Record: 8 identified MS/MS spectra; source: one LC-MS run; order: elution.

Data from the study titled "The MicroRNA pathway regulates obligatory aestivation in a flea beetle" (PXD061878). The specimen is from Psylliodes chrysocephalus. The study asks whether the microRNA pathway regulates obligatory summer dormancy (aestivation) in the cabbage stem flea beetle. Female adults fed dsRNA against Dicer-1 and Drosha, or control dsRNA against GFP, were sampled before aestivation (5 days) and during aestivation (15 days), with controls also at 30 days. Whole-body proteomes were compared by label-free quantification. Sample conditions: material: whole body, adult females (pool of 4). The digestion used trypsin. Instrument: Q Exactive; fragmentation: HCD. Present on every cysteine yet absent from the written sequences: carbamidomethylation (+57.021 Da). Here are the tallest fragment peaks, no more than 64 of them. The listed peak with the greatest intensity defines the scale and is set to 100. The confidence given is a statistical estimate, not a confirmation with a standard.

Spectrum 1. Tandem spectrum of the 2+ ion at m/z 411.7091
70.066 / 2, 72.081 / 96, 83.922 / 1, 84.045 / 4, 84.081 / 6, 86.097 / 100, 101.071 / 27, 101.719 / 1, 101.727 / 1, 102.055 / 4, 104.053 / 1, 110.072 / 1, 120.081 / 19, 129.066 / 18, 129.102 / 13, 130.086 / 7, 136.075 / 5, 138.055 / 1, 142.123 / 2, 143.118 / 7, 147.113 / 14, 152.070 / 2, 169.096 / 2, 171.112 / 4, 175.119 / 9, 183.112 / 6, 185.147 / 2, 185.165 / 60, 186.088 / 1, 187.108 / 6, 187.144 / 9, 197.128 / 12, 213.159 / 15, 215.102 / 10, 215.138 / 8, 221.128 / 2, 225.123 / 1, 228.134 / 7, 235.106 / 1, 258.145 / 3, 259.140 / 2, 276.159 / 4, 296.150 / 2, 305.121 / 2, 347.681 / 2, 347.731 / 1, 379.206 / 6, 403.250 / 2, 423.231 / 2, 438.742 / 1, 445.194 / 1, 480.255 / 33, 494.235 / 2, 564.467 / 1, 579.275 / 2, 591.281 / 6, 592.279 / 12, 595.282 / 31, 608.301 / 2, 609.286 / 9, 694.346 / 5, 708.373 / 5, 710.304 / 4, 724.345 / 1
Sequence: GAVDGFTR
Estimated confidence: 0.98
Modifications: none
Share of listed intensity explained: 40%
Measured neutral mass: 821.404 Da
Matched peaks:
imm(V) 72.081
a2 101.071
imm(F) 120.081
b2 129.066
y1 175.119
b3 228.134
y2-NH3 259.140
y6++ 347.681
y3 423.231
y4 480.255
y5 595.282
y6 694.346

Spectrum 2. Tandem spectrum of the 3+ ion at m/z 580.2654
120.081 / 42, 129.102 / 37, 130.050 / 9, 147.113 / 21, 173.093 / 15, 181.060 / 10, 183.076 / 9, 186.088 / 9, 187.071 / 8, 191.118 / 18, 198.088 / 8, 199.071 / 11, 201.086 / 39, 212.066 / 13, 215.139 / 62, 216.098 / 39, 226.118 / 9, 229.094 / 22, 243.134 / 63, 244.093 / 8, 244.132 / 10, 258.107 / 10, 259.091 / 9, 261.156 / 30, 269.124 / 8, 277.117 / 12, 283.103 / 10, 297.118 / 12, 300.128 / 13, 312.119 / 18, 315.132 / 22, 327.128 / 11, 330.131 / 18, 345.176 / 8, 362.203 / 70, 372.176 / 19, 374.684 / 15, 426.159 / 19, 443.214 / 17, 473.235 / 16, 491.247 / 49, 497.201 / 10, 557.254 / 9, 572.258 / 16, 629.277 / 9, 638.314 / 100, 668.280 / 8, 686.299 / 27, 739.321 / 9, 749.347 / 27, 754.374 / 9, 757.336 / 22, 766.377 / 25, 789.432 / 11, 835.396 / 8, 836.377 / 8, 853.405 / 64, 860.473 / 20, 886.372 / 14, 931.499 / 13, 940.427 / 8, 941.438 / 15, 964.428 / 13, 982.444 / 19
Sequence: LEEAEGGAESQFETNK
Estimated confidence: 0.99
Modifications: none
Share of listed intensity explained: 79%
Measured neutral mass: 1737.774 Da
Matched peaks:
imm(F) 120.081
y1-H2O 129.102
y1 147.113
y3-NH3++ 173.093
int EA-H2O 183.076
int GGA 186.088
int EG 187.071
int SQ-H2O 198.088
int EA 201.086
a2 215.139
int SQ 216.098
b2 243.134
int EGG 244.093
y2-NH3 244.132
int AEG 258.107
int EE 259.091
y2 261.156
int FE 277.117
int EEA-H2O 312.119
int AEGG 315.132
int EEA 330.131
y3-NH3 345.176
y3 362.203
b3 372.176
y6-H2O++ 374.684
b4 443.214
y4-H2O 473.235
y4 491.247
b5 572.258
b6 629.277
y5 638.314
b7 686.299
b8-H2O 739.321
y6-NH3 749.347
b8 757.336
y6 766.377
y7-H2O 835.396
y7-NH3 836.377
y7 853.405
b9 886.372
y8-H2O 964.428
y8 982.444

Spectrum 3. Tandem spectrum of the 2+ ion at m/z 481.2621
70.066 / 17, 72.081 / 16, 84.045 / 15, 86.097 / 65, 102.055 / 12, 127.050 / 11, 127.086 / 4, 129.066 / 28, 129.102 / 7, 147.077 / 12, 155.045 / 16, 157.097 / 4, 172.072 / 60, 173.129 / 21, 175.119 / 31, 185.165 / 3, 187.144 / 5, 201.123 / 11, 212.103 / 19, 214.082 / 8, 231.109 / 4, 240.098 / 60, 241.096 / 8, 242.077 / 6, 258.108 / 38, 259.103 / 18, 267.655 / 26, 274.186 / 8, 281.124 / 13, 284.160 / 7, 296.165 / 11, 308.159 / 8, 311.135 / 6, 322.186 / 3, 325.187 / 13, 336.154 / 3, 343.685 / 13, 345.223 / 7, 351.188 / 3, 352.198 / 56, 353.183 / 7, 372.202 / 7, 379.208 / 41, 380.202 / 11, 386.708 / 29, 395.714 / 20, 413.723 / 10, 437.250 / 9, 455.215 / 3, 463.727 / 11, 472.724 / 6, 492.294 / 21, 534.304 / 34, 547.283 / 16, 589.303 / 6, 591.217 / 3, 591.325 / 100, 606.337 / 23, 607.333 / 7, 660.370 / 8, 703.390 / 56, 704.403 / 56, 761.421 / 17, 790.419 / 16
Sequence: EQIGPYVR
Estimated confidence: 0.90
Modifications: none
Share of listed intensity explained: 42%
Measured neutral mass: 960.510 Da
Matched peaks:
imm(P) 70.066
imm(V) 72.081
imm(E-H2O) 84.045
imm(L/I) 86.097
a1 102.055
y1 175.119
b2-H2O 240.098
b2 258.108
y4++ 267.655
y2 274.186
y5++ 296.165
b3-H2O 353.183
y3 437.250
y4 534.304
y5 591.325
y6 704.403

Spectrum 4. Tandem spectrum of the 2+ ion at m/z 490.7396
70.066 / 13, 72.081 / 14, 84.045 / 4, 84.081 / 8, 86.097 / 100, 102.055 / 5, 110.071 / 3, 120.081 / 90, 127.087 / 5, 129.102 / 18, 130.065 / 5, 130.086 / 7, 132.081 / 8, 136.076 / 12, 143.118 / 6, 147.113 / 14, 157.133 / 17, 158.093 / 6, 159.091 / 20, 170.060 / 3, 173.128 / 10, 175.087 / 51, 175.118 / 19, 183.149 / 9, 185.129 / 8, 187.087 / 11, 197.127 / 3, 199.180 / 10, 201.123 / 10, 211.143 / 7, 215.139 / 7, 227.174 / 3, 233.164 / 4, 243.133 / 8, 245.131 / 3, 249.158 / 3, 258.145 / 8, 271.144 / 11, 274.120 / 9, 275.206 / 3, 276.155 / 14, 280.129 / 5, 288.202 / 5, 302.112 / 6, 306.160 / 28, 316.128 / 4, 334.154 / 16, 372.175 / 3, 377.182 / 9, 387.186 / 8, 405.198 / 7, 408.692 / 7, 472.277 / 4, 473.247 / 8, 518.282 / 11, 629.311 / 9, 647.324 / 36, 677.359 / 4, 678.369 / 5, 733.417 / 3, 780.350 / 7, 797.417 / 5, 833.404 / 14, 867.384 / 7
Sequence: FWEIEEK
Estimated confidence: 0.99
Modifications: none
Share of listed intensity explained: 57%
Measured neutral mass: 979.465 Da
Matched peaks:
imm(E-H2O) 84.045
imm(K-NH3) 84.081
imm(L/I) 86.097
imm(E) 102.055
imm(F) 120.081
y1-H2O 129.102
y1-NH3 130.086
y1 147.113
imm(W) 159.091
int EI-CO 215.139
int EI 243.133
y2-H2O 258.145
y2 276.155
a2 306.160
int WE 316.128
b2 334.154
int EIE 372.175
y3-H2O 387.186
y3 405.198
y6-NH3++ 408.692
y4 518.282
y5-H2O 629.311
y5 647.324
y6 833.404

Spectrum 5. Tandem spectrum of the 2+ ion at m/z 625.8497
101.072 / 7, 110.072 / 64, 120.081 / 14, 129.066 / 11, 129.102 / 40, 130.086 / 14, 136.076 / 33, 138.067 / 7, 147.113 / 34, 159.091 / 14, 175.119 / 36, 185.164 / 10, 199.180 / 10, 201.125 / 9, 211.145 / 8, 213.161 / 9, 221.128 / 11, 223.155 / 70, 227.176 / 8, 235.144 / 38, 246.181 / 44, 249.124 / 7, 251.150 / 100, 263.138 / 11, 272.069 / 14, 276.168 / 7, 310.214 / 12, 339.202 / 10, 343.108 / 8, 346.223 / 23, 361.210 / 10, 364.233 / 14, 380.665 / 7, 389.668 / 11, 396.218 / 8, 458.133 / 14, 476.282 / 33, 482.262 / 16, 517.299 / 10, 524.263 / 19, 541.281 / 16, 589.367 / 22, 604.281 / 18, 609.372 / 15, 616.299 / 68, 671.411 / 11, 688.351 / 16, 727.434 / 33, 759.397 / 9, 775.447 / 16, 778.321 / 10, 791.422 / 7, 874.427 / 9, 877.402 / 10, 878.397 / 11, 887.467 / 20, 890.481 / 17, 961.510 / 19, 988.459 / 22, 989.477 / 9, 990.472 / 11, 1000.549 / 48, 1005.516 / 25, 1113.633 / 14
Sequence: HLLCPLGVDVK
Estimated confidence: 0.99
Modifications: only the fixed ones
Share of listed intensity explained: 50%
Measured neutral mass: 1249.685 Da
Matched peaks:
imm(H) 110.072
y1-H2O 129.102
y1-NH3 130.086
y1 147.113
int LL-CO 199.180
int PL 211.145
a2 223.155
int LL 227.176
y2 246.181
b2 251.150
b3-H2O 346.223
y3 361.210
b3 364.233
b7++ 396.218
int PLGVD 482.262
y5 517.299
b4 524.263
y7 727.434
b7 791.422
y8 887.467
y9 1000.549
b9 1005.516
y10 1113.633

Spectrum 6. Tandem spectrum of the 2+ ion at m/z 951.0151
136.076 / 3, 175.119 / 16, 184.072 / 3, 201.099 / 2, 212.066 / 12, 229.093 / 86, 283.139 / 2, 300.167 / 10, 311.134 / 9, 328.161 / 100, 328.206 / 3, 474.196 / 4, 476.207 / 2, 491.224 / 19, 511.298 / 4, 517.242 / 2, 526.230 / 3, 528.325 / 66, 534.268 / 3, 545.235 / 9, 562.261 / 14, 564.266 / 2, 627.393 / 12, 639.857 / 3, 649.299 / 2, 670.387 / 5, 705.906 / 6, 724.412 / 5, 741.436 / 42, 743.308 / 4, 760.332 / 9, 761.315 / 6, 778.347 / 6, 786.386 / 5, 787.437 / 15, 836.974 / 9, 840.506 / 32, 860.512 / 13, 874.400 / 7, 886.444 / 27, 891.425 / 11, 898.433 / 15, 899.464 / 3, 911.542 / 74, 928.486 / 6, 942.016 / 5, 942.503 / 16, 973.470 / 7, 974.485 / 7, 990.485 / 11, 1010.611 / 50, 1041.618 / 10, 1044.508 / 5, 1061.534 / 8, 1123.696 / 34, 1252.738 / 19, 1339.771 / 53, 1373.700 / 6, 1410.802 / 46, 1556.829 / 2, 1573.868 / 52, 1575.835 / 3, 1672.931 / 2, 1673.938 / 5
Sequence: NNVYASELVAVNVPQKR
Estimated confidence: 0.99
Modifications: none
Share of listed intensity explained: 88%
Measured neutral mass: 1900.016 Da
Matched peaks:
imm(Y) 136.076
y1 175.119
a2 201.099
b2-NH3 212.066
b2 229.093
a3 300.167
b3-NH3 311.134
b3 328.161
b4-NH3 474.196
b4 491.224
y4-NH3 511.298
y4 528.325
a5 534.268
b5-NH3 545.235
b5 562.261
y5 627.393
b6 649.299
y12++ 670.387
y13++ 705.906
y6-NH3 724.412
y6 741.436
b7-H2O 760.332
b7-NH3 761.315
y14++ 787.437
y15++ 836.974
y7 840.506
b8-NH3 874.400
b8 891.425
y8 911.542
precursor-H2O++ 942.016
precursor-NH3++ 942.503
b9-NH3 973.470
b9 990.485
y9 1010.611
b10-NH3 1044.508
b10 1061.534
y10 1123.696
y11 1252.738
y12 1339.771
b13 1373.700
y13 1410.802
y14-NH3 1556.829
y14 1573.868
y15 1672.931
y15 iso1 1673.938

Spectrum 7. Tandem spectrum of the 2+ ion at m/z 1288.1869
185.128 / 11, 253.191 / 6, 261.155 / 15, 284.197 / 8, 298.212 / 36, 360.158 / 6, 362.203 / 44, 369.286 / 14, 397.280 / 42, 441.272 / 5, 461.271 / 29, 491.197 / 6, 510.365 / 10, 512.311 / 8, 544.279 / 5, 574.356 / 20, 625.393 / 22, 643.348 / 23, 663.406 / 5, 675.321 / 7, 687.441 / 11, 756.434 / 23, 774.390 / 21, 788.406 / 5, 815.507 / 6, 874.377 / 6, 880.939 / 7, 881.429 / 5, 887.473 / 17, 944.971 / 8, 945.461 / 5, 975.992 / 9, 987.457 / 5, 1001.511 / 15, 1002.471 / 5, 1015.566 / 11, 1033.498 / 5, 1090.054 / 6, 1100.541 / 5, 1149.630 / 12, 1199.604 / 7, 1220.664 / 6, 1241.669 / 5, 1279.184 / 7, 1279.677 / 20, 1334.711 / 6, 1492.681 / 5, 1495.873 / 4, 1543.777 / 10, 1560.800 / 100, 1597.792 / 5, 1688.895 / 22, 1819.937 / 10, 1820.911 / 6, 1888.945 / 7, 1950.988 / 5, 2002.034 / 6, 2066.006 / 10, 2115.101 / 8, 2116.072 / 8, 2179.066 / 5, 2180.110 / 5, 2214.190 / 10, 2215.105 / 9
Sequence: IALVIDMMKPENAGNYQLLVTNK
Estimated confidence: 0.99
Modifications: none
Share of listed intensity explained: 79%
Measured neutral mass: 2574.359 Da
Matched peaks:
b2 185.128
y2 261.155
int ALV 284.197
b3 298.212
int IDM 360.158
y3 362.203
a4 369.286
b4 397.280
int LVID 441.272
y4 461.271
int IDMM 491.197
b5 510.365
y5 574.356
b6 625.393
y6 687.441
b7 756.434
y7 815.507
b16++ 880.939
b8 887.473
b17++ 944.971
y17++ 975.992
b18++ 1001.511
b9 1015.566
y18++ 1033.498
y19++ 1090.054
y10 1149.630
y11 1220.664
b11 1241.669
precursor-H2O++ 1279.184
precursor-NH3++ 1279.677
y12 1334.711
y14-NH3 1543.777
y14 1560.800
b15 1597.792
y15 1688.895
y16 1819.937
b17 1888.945
y17 1950.988
b18 2002.034
y18 2066.006
b19 2115.101

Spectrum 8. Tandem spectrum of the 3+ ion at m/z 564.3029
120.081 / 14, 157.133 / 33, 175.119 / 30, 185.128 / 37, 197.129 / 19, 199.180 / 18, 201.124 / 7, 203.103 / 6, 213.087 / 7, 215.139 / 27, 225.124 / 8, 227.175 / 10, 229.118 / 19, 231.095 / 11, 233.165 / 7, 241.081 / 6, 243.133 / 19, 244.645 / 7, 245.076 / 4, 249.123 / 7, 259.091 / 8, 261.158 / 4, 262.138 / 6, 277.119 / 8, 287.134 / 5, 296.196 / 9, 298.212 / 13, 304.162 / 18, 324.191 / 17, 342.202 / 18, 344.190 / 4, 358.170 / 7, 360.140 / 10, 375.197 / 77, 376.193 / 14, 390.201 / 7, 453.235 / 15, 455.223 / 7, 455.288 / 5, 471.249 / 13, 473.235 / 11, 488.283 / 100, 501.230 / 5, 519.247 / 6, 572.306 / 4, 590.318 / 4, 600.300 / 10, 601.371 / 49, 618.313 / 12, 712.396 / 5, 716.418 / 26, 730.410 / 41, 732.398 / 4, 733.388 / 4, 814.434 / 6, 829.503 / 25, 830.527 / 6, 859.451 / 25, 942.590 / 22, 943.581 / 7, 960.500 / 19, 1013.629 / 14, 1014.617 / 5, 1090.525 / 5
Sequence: ELVEFLTEEILAER
Estimated confidence: 0.99
Modifications: none
Share of listed intensity explained: 70%
Measured neutral mass: 1689.887 Da
Matched peaks:
imm(F) 120.081
y1 175.119
int IL-CO 199.180
int VE-CO 201.124
int TE-CO 203.103
int TE-H2O 213.087
a2 215.139
b2-H2O 225.124
int IL 227.175
int VE 229.118
int TE 231.095
int FL-CO 233.165
int EE-H2O 241.081
b2 243.133
y4++ 244.645
int EF-CO 249.123
int EE 259.091
int FL 261.158
int EF 277.119
y2-NH3 287.134
y2 304.162
b3-H2O 324.191
b3 342.202
y3-NH3 358.170
int TEE 360.140
y3 375.197
int EFL 390.201
b4-H2O 453.235
b4 471.249
y4 488.283
a5 590.318
b5-H2O 600.300
y5 601.371
b5 618.313
y6-H2O 712.396
y6 730.410
b7-H2O 814.434
y7 859.451
y8 960.500
b9 1090.525
Likely co-fragmented peptide: LALLDLLLDK [z=2] - b2 185.128, y2 262.138, b3 298.212, y6 716.418, y7 829.503, y8 942.590, y9 1013.629